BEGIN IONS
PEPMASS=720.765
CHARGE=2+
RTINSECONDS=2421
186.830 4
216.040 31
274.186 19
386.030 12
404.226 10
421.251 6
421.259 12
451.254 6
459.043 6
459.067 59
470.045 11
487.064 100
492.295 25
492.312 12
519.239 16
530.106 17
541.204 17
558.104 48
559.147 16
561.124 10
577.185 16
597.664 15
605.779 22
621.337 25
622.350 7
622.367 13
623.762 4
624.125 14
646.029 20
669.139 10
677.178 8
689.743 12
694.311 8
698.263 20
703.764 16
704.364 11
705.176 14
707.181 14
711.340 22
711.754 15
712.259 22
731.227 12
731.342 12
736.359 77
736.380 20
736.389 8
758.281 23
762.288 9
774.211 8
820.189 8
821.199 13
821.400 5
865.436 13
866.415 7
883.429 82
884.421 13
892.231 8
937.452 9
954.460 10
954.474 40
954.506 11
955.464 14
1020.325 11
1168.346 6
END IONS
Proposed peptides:
1. Y[Phospho]Y[Phospho]AFDEAFVR, probability 99%
Elemental formula: C62H83N13O23P2
Calculated monoisotopic mass: 1439.5200 Da
Explained intensity: 55%
Bonds covered: 7 of 9
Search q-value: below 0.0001
Protein match: Acidic fibroblast growth factor intracellular-binding protein (FIBP, O43427)
Position in protein: 96-105
Measured neutral mass: 1439.515 Da
Residues whose order the peaks leave open: V9-R10
Peak labels:
| m/z | ion |
|---|---|
| 216.04 | a1 |
| 274.19 | y2 |
| 404.23 | y3-NH3 |
| 421.26 | y3 |
| 459.07 | a2 |
| 487.06 | b2 |
| 492.30 | y4 |
| 530.11 | a3 |
| 558.10 | b3 |
| 621.34 | y5 |
| 677.18 | a4 |
| 705.18 | b4 |
| 711.75 | precursor-H2O^2 |
| 712.26 | precursor-NH3^2 |
| 736.36 | y6 |
| 820.19 | b5 |
| 865.44 | y7-H2O |
| 866.42 | y7-NH3 |
| 883.43 | y7 |
| 937.45 | y8-NH3 |
| 954.47 | y8 |

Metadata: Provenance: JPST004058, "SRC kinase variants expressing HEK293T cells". Derived from Homo sapiens. Lysate digested with EasyPep Mini kit; phosphopeptides enriched with High-Select TiO2 kit; LC-MS/MS. Sample conditions: strain: HEK293T; material: cell lysate; extract: TiO2 phosphopeptide enrichment. The proteins had been digested by trypsin.